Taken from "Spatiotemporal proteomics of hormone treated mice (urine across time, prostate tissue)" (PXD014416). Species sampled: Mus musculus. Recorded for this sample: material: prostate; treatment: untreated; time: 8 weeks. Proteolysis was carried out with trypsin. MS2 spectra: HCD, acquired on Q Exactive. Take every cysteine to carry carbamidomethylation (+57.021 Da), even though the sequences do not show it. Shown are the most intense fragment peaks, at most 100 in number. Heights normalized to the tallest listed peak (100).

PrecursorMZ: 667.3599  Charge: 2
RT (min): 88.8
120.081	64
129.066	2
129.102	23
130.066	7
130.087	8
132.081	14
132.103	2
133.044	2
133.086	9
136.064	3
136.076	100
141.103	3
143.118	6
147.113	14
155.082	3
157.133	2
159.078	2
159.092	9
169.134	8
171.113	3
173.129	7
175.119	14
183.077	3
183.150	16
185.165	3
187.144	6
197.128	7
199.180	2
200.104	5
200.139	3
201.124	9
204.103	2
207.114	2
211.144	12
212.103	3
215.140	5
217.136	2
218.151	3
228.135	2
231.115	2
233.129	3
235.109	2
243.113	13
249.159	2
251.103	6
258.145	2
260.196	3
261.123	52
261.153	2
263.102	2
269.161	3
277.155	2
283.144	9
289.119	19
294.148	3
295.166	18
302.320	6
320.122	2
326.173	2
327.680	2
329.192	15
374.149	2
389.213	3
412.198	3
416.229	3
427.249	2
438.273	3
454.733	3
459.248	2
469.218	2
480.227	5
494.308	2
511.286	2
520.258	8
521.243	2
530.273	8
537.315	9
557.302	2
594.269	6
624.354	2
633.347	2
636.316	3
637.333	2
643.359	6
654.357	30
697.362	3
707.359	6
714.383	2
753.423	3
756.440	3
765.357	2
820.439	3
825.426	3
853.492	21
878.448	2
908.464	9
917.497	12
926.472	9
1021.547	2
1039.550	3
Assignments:
- 132.103: y1
- 136.076: immonium Y
- 159.092: immonium W
- 277.155: y2-H2O
- 295.166: y2
- 412.198: internal-PWQ
- 454.733: b8-H2O++
- 469.218: internal-GPWQ
- 511.286: b5
- 697.362: b6
- 825.426: b7
- 908.464: b8-H2O
- 926.472: b8
- 1021.547: b9-H2O
- 1039.550: b9
Sequence: KIDGPWQTIYL
Est. probability: 80%
Other candidates: another sequence or form 20%
Measured neutral mass: 1332.705 Da